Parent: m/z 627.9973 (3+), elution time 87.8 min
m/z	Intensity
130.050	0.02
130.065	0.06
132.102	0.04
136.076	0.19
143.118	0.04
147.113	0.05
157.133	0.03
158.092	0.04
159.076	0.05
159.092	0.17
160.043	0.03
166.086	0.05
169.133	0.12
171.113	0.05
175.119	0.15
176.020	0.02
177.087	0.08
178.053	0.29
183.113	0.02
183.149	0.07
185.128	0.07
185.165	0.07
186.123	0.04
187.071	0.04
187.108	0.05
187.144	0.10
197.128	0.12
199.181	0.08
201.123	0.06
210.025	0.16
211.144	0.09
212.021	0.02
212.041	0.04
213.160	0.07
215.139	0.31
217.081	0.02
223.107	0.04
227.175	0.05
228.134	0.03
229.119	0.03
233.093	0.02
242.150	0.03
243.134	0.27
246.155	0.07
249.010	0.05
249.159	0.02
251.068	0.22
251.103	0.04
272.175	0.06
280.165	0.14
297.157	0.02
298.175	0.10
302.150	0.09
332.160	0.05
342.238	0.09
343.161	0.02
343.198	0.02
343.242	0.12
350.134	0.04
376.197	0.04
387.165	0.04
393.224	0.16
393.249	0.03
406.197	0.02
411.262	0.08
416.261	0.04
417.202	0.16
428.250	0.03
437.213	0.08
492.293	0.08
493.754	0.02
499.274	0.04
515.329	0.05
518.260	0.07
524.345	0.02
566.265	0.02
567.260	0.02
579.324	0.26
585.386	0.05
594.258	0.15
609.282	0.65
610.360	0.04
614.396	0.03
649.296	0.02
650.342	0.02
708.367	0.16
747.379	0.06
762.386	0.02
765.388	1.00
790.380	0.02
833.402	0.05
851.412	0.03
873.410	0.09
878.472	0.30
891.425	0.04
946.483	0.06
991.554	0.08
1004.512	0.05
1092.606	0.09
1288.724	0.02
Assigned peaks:
175.119: y1+
246.155: y2+
393.224: y3+
492.293: y4+
579.324: y5+
708.367: y6+
765.388: y7+
878.472: y8+
991.554: y9+
1092.606: y10+
1288.724: y12+
243.134: b2+
406.197: b3+
594.258: b5+
790.380: b7+
891.425: b8+
1004.512: b9+
158.092: y1-NH3+
376.197: y3-NH3+
747.379: y7-H2O+
873.410: b8-H2O+
215.139: a2+
566.265: a5+
762.386: a7+
143.118: internal IG-CO
159.076: internal GE-CO
169.133: internal PV-CO
171.113: internal IG
183.113: internal VT-H2O
187.071: internal GE
187.108: internal SV
197.128: internal PV
199.181: internal LI-CO
201.123: internal VT
217.081: internal ES
227.175: internal LI
280.165: internal PVT-H2O
298.175: internal PVT
350.134: internal EYG
411.262: internal PVTL
524.345: internal PVTLI
136.076: Imm-Y
Assignment: LEYGMPVTLIGESVFAR (prob. 0.99)
Formula: C86H136N20O25S
Theoretical neutral mass: 1880.9706 Da
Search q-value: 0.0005
From protein: 6-phosphogluconate dehydrogenase, decarboxylating (PLOB_00028950, A0ABN8NX24)
Location: 309-325
Taxon: Porites lobata
Observed mass: 1880.970 Da
Peptide ends: one end was not made by the enzyme

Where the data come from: Origin (species): Porites lobata. Sample details: material: coral fragment; extract: host S9 post-mitochondrial protein fraction, tryptic digest. The digesting enzyme was trypsin. Peptides were fragmented with HCD and the spectra were recorded on Q Exactive.